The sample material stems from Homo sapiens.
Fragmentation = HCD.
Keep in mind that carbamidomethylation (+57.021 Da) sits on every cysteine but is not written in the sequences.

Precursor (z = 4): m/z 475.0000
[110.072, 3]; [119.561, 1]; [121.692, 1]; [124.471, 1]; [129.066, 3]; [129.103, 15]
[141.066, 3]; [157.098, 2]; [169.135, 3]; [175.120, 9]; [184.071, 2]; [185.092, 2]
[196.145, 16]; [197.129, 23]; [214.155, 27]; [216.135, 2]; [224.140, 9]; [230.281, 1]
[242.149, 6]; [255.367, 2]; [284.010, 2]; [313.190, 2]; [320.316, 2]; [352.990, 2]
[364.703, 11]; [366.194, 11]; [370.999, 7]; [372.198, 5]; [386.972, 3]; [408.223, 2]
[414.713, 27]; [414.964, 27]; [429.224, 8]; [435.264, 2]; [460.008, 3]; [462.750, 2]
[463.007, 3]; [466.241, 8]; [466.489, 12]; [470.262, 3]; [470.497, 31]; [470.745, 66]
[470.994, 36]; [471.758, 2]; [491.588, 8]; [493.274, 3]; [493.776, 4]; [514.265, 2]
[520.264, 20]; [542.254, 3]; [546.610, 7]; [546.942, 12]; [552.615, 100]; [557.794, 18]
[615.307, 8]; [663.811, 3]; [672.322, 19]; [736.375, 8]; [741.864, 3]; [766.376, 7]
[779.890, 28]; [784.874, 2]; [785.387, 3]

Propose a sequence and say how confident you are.
#1 QLPSKNDEKEYPHRR [very strong, 99%]

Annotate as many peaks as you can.
y13(3+) = 552.615 | prec-17(4+) = 470.745 | prec-17(4+) iso1 = 470.994 | prec-18(4+) = 470.497 | y12(2+) = 779.890 | y13(4+) = 414.713 | y13(4+) iso1 = 414.964 | a2 = 214.155 | y12(3+) = 520.264 | y10(2+) = 672.322 | y8(2+) = 557.794 | y5(2+) = 364.703 | y1 = 175.120 | b2-18 = 224.140 | y11(2+) = 736.375 | y9(2+) = 615.307 | y6(2+) = 429.224 | b7-17 = 766.376 | b2 = 242.149 | y8(3+) = 372.198 | y7(2+) iso1 = 493.776 | y7(2+) = 493.274 | y10-17(2+) = 663.811 | immonium H = 110.072 | PS internal = 185.092 | b4-18 = 408.223 | PS-28 internal = 157.098 | PSK internal = 313.190 | SK internal = 216.135